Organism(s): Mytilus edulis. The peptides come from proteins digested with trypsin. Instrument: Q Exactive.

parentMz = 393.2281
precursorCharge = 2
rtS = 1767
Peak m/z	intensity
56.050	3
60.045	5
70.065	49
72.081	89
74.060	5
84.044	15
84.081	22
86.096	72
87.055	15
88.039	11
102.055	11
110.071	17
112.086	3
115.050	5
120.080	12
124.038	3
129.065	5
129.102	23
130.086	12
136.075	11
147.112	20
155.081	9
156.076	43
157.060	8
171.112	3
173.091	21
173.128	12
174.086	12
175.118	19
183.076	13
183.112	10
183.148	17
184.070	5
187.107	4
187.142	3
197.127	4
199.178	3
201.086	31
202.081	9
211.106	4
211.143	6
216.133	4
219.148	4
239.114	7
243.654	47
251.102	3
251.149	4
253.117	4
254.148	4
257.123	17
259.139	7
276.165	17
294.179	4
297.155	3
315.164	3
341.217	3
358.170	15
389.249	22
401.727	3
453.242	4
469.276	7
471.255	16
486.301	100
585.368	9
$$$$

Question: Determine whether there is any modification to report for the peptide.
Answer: Negative.

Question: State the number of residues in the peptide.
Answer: Residue count: 7.

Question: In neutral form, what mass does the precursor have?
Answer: 784.442 Da, from (m/z − 1.00728) × 2.

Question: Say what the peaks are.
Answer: 175.118 y1, 276.165 y2, 389.249 y3, 486.301 y4, 243.654 y4++, 585.368 y5, 201.086 b2, 259.139 y2-NH3, 469.276 y4-NH3, 183.076 b2-H2O, 102.055 a1, 173.091 a2, 171.112 AV internal, 183.148 PI-CO internal, 197.127 VP internal, 211.143 PI internal, 70.065 P immonium, 72.081 V immonium, 74.060 T immonium, 84.044 E-H2O immonium, 86.096 L/I immonium, 112.086 R-NH3 immonium

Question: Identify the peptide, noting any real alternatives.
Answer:
- EAVPITR | secure

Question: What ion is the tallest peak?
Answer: m/z 486.301 represents y4, namely the last 4 residues (PITR), charge 1+.

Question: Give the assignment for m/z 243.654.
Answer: The identity of the m/z 243.654 peak is y4++: the last 4 residues (PITR), charge 2+.

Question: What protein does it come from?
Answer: PLXNA (MEDL_46096, A0A8S3TIR9), residues 1536 to 1542; number of other genes with the same peptide: 2.

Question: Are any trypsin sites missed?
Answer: Missed cleavages: none.